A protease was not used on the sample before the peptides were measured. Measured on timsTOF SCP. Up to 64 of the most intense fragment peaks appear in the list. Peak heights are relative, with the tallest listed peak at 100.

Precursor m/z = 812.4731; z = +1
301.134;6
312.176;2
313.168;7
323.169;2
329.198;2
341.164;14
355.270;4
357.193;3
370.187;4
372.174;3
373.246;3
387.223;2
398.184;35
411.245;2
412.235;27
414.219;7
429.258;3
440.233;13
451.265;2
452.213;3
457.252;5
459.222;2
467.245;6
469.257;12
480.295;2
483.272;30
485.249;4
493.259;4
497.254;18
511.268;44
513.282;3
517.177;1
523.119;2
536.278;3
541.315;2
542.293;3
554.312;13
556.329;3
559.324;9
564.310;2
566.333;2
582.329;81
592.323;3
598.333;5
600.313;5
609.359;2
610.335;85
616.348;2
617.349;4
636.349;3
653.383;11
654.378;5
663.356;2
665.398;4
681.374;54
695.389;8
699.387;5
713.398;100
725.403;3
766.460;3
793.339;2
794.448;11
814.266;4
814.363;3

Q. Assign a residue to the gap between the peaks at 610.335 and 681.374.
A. Observed 71.039, residue mass 71.037, matched to alanine (A).

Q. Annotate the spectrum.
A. y4 (373.25); y5 +W (559.32); y6 +G (616.35); y7 +P (713.40); b4 (440.23); b5 +G (497.25); b6 +I (610.34); b7 +A (681.37); b6-18 (592.32); b7-18 (663.36); a4 (412.24); a5 (469.26); a7 (653.38); parent-18 (794.45); int. GWG (301.13); int. PGW (341.16); int. WGI (357.19); int. PGWG (398.18); int. GWGI (414.22); int. PGWGI (511.27); a7 M+1 (654.38)

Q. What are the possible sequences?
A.
#1 VPGWGIAL (prob. 0.99)

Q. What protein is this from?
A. Mucin-1 (MUC1, P15941), residues 1156 to 1163.

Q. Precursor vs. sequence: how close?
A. +8.1 ppm, based on a calculated m/z of 812.4665.

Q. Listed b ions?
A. b4, b5, b6 and b7.

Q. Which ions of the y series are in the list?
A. y4, y5, y6 and y7.